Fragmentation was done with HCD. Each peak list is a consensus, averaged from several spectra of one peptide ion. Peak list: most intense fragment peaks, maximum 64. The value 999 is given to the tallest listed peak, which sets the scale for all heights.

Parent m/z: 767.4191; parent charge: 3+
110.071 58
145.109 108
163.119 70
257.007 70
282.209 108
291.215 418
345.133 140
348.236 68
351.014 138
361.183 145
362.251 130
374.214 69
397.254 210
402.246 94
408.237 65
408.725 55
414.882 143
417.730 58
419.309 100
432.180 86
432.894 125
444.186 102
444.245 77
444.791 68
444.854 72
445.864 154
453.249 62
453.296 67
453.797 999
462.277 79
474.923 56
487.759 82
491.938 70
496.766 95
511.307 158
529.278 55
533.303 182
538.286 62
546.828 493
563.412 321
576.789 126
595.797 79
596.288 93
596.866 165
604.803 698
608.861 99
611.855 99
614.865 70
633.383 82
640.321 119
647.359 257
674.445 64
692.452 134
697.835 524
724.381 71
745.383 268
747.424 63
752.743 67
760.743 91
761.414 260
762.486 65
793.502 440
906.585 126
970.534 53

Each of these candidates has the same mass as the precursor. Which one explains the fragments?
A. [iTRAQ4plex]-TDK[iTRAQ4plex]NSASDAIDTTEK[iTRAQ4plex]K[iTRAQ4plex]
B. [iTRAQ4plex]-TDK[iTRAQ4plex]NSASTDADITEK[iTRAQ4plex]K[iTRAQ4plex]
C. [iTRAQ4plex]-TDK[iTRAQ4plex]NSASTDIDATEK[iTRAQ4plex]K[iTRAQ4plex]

[iTRAQ4plex]-TDK[iTRAQ4plex]NSASTDADITEK[iTRAQ4plex]K[iTRAQ4plex], option B.

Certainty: secure, 99%
Peak assignments: cleaved tag = 145.109; y2^2+ = 282.209; y1 = 291.215; b2 = 361.183; b4^2+ = 374.214; y4^2+ = 397.254; internal EK[iTRAQ4plex] = 402.246; b5-H2O^2+ = 408.725; b5^2+ = 417.730; b6-H2O^2+ = 444.245; y5-H2O^2+ = 444.791; b6^2+ = 453.249; y5^2+ = 453.797; b7-H2O^2+ = 487.759; b7^2+ = 496.766; y6^2+ = 511.307; b8-H2O^2+ = 538.286; y7^2+ = 546.828; y2 = 563.412; b9-H2O^2+ = 595.797; b9-NH3^2+ = 596.288; b9^2+ = 604.803; b3 = 633.383; b10^2+ = 640.321; y14^3+ = 647.359; y3-H2O = 674.445; y3 = 692.452; b11^2+ = 697.835; b4 = 747.424; precursor-H2O^3+ = 761.414; y4 = 793.502; y5 = 906.585; y14^2+ = 970.534